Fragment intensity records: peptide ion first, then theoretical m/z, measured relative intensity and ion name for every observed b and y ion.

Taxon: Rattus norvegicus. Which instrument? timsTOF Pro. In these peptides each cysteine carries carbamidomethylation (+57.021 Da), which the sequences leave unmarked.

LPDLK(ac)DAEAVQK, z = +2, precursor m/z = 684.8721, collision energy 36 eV
275.171 60 y_2
326.171 52 b_3
374.240 55 y_3
439.255 88 b_4
445.277 100 y_4
574.320 69 y_5
609.361 85 b_5
645.357 59 y_6
724.388 64 b_6
760.384 60 y_7
795.425 49 b_7
924.467 52 b_8
930.489 39 y_8
1043.573 53 y_9
1094.573 59 b_10
1158.600 45 y_10

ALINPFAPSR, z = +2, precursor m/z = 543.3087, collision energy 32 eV
262.151 95 y_2
359.204 55 y_3
430.241 66 y_4
577.309 52 y_5
674.362 100 y_6
788.405 85 y_7
901.489 10 y_8

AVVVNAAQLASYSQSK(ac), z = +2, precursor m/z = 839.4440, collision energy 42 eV
270.181 79 b_3
276.155 57 y_2
404.214 56 y_3
483.293 33 b_5
491.246 47 y_4
554.330 55 b_6
625.367 58 b_7
654.309 40 y_5
741.341 18 y_6
753.425 69 b_8
812.378 36 y_7
866.509 46 b_9
925.463 56 y_8
937.547 100 b_10
1024.579 32 b_11
1053.521 32 y_9
1309.638 64 y_12

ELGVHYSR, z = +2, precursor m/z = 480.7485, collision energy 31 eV
425.214 92 y_3
562.273 94 y_4
661.342 83 y_5
718.363 100 y_6
831.447 17 y_7

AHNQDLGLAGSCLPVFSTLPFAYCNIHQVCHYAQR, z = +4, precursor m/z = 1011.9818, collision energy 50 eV
425.214 100 b_8 2+
460.733 95 b_9 2+
489.244 86 b_10 2+
566.232 53 b_5
674.337 13 y_5
679.316 100 b_6
717.843 53 b_14 2+
834.368 42 y_6
840.912 83 b_16 2+
849.421 61 b_8
884.428 61 b_17 2+
920.458 45 b_9
977.480 66 b_10
991.494 74 b_19 2+
1032.470 63 y_16 2+
1061.495 32 y_8
1089.012 73 y_17 2+
1139.536 63 y_18 2+
1183.052 37 y_19 2+
1198.553 37 y_9
1224.543 22 b_12
1256.586 42 y_20 2+
1337.627 98 b_13
1354.647 63 y_22 2+

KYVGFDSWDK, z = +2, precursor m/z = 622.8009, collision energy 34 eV
262.140 100 y_2
292.166 78 b_2
448.219 44 y_3
535.251 50 y_4
595.324 82 b_5
650.278 38 y_5
710.351 59 b_6
797.346 9 y_6
797.383 41 b_7
854.368 42 y_7
953.436 48 y_8
983.462 73 b_8
1098.489 55 b_9
1116.500 69 y_9

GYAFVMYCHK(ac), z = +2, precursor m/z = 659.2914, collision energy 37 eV
221.092 44 b_2
292.129 53 b_3
326.182 35 y_2
439.198 17 b_4
486.213 27 y_3
538.266 43 b_5
649.276 100 y_4
780.317 59 y_5
879.385 37 y_6
1026.454 28 y_7
1097.491 24 y_8

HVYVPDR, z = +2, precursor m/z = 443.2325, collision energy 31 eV
237.135 83 b_2
387.199 42 y_3
486.267 40 y_4
649.330 100 y_5
748.399 96 y_6

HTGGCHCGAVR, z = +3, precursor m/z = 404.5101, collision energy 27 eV
274.187 27 y_2
350.171 24 y_6 2+
353.157 40 b_4
402.246 32 y_4
405.642 38 b_7 2+
430.187 46 y_7 2+
458.697 32 y_8 2+
469.671 4 b_9 2+
487.208 35 y_9 2+
513.187 28 b_5
537.732 32 y_10 2+
562.277 100 y_5
650.246 23 b_6
699.336 56 y_6
859.366 31 y_7